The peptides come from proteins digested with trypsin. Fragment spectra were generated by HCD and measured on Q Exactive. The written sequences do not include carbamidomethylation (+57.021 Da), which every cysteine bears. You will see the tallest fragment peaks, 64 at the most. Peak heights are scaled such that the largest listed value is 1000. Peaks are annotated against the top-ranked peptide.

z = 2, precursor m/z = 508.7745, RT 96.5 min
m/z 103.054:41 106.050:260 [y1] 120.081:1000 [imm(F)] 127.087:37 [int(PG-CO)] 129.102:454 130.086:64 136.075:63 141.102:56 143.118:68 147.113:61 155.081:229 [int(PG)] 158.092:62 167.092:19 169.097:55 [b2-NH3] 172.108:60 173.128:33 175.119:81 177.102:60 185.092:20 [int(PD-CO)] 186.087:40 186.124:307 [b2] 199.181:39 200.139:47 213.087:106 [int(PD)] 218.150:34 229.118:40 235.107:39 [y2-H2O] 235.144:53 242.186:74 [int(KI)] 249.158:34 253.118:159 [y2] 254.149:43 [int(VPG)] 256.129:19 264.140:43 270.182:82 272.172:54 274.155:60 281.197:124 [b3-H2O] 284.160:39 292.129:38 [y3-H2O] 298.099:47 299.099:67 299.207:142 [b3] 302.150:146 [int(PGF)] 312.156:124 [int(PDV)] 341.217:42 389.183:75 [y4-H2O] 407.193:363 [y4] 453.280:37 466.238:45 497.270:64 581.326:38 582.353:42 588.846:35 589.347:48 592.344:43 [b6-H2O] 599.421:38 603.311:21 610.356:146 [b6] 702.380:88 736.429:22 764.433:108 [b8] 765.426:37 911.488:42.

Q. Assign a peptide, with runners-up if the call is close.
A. GKIPDVPGFS (confidence 99%)

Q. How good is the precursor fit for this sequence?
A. m/z (calc) = 508.7742; error = +0.6 ppm.